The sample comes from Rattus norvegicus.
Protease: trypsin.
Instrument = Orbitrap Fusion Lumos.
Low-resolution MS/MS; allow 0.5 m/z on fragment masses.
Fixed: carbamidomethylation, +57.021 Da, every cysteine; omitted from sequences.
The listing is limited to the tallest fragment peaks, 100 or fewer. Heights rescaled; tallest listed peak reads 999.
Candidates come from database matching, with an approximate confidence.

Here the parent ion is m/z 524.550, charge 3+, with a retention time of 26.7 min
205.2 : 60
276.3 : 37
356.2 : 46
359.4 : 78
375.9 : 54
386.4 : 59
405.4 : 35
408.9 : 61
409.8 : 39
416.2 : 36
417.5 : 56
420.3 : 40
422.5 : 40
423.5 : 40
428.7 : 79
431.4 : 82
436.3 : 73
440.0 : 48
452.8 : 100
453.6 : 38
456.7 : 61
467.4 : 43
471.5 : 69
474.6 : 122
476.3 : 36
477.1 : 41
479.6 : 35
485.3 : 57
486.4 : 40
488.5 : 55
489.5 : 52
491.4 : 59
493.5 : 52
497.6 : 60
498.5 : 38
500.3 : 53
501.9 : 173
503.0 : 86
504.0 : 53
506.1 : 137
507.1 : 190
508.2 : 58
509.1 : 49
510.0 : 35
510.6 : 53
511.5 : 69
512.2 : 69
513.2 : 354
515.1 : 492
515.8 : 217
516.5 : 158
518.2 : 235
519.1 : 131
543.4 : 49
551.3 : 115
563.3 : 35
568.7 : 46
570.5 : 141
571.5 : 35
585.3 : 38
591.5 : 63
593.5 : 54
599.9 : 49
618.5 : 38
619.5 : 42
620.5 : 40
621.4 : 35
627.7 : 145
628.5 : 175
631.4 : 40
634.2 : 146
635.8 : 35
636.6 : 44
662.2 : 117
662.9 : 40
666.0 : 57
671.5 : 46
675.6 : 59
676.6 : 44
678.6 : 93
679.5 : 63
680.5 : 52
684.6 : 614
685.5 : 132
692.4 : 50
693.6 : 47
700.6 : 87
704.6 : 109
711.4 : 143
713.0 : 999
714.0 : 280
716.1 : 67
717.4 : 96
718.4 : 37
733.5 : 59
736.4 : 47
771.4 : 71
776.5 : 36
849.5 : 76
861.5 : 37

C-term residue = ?
R (arginine).

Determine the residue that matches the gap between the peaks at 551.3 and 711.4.
Delta = 160.1; match: cysteine (C) with carbamidomethylation (residue mass 160.0).

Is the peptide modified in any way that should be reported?
No, none.

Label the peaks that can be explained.
- 436.3: y3
- 551.3: y4
- 711.4: y5
- 501.9: y7^2+
- 627.7: y9^2+
- 684.6: y10^2+
- 713.0: y11^2+
- 205.2: b2
- 733.5: b6
- 861.5: b7
- 431.4: b7^2+
- 570.5: y8^2+ or b5

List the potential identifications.
#1 FGLDHYQCDCTR (confidence 99%)